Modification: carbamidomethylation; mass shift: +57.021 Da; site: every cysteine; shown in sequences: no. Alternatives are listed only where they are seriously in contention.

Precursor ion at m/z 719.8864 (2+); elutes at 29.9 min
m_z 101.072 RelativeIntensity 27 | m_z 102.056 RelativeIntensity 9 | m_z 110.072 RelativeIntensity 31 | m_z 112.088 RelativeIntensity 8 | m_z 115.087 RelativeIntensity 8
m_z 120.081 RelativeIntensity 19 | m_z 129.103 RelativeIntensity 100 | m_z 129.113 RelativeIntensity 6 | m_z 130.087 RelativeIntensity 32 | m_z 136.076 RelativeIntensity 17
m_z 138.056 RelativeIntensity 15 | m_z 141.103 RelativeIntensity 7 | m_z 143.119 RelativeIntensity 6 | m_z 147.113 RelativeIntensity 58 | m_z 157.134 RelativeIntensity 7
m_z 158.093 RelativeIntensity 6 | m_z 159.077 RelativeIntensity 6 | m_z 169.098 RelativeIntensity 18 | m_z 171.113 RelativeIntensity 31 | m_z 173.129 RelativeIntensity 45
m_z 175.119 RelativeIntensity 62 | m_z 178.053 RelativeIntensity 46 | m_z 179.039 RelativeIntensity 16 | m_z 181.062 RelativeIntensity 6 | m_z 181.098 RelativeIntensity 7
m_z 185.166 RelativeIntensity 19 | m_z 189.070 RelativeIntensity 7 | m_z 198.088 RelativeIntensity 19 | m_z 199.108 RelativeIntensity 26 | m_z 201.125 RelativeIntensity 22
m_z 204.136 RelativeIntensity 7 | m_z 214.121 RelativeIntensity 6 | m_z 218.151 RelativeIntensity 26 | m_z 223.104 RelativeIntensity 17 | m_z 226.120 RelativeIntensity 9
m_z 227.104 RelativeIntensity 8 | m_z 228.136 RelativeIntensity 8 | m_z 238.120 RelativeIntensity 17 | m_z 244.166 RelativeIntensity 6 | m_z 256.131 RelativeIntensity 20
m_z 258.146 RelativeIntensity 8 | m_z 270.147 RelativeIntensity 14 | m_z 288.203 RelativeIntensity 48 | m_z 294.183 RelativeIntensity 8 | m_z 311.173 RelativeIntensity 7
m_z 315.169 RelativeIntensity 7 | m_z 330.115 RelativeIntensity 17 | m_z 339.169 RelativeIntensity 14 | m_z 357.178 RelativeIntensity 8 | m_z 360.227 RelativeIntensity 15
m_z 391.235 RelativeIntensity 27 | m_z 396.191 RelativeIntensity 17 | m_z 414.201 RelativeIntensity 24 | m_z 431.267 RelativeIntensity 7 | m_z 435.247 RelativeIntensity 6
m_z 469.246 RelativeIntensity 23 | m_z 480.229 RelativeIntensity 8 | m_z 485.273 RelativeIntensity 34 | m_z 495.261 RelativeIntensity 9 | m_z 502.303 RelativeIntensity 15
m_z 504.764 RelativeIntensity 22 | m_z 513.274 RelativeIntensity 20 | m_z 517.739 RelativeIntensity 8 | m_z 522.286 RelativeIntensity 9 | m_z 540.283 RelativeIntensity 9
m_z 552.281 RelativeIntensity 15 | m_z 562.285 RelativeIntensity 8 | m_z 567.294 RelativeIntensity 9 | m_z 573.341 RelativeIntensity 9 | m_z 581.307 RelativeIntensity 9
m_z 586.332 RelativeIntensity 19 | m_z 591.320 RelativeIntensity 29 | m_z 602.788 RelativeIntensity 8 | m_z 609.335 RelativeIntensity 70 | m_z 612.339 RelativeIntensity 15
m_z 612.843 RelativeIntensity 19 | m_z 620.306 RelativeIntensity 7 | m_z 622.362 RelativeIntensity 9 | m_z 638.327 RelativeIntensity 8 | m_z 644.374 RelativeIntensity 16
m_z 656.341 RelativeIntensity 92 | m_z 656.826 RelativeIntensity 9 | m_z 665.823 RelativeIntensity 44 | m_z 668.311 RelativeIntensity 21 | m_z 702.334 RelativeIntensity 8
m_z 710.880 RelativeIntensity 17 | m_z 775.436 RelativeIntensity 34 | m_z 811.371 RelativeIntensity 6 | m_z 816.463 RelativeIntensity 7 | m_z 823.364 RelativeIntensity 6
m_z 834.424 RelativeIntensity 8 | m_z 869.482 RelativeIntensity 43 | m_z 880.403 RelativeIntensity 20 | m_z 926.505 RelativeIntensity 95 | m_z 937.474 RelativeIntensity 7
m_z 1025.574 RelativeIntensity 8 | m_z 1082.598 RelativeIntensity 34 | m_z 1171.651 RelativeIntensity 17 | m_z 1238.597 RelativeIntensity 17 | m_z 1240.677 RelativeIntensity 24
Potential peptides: {"PTGTGVGPQAAAAAAAK": "99%"}
Modifications: none; Molecular formula: C61H103N19O21; Calculated mass: 1437.7576 Da; Bonds covered: 13 of 16; Protein: Elastin (ELN, P15502); Location: 245-261; Species: Homo sapiens; Precursor neutral mass: 1437.758 Da; Order not shown by the fragments: P1-T2, P8-Q9
Peak labels: 129.103 y1-H2O, 926.505 y11, 147.113 y1, 869.482 y10, 1082.598 y13, 485.273 y6-NH3, 130.087 y1-NH3, 171.113 a2, 101.072 Imm-Q, 199.108 b2, 218.151 y2, 1240.677 y15, 414.201 b5, 201.125 y2-NH3, 513.274 b6, 256.131 b3, 710.880 precursor-H2O²⁺, 396.191 b5-H2O, 238.120 b3-H2O, 644.374 y8, 552.281 b7-H2O, 360.227 y4, 502.303 y6, 339.169 b4-H2O, 573.341 y7, 495.261 b6-H2O, 357.178 b4, 258.146 int TGV, 1025.574 y12, 228.136 a3, 937.474 b11, 315.169 int GTGV, 431.267 y5, 181.098 b2-H2O, 311.173 int GVGP, 435.247 y10²⁺, 214.121 int GVG

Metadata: Sample source (organism): Homo sapiens. The data were collected using HCD fragmentation.